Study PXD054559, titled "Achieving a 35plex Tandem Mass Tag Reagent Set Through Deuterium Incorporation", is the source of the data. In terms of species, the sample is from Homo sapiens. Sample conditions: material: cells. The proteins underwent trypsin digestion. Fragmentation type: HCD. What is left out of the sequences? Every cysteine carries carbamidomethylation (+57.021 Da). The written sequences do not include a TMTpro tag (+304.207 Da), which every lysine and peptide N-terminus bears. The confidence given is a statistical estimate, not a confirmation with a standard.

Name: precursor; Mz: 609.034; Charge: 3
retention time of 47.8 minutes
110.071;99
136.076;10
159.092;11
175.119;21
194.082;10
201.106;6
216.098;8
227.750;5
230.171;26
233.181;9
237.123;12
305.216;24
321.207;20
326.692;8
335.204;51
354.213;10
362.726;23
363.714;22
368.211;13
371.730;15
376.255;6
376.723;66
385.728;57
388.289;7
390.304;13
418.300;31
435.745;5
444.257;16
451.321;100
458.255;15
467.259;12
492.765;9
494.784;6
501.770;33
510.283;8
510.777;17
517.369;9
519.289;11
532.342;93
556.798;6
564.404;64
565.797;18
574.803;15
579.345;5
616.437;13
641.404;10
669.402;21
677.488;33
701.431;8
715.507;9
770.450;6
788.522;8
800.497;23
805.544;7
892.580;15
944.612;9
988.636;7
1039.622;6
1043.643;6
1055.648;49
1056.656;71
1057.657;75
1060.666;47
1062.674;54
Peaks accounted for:
451.32  y1 +K
564.40  y2 +L
677.49  y3 +L
805.54  y4 +Q
892.58  y5 +S
1055.65  y6 +Y
418.30  b1 +L
532.34  b2 +N
669.40  b3 +H
335.20  b3++
770.45  b4 +T
385.73  b4++
467.26  b5++ +Y
510.78  b6++ +S
574.80  b7++ +Q
788.52  y4-NH3
326.69  b3-NH3++
376.72  b4-H2O++
458.26  b5-H2O++
501.77  b6-H2O++
565.80  b7-H2O++
390.30  a1
641.40  a3
216.10  int(SQ)
110.07  immonium H
136.08  immonium Y
305.22  cleaved tag
Sequence: LNHTYSQLLK
Probability: 0.99
Chemical formula: C71[13C]14H139N17[15N]4O22; Theoretical neutral mass: 1824.0755 Da; Matched intensity: 59%; Protein match: Girdin (CCDC88A, Q3V6T2); Protein's organism: Homo sapiens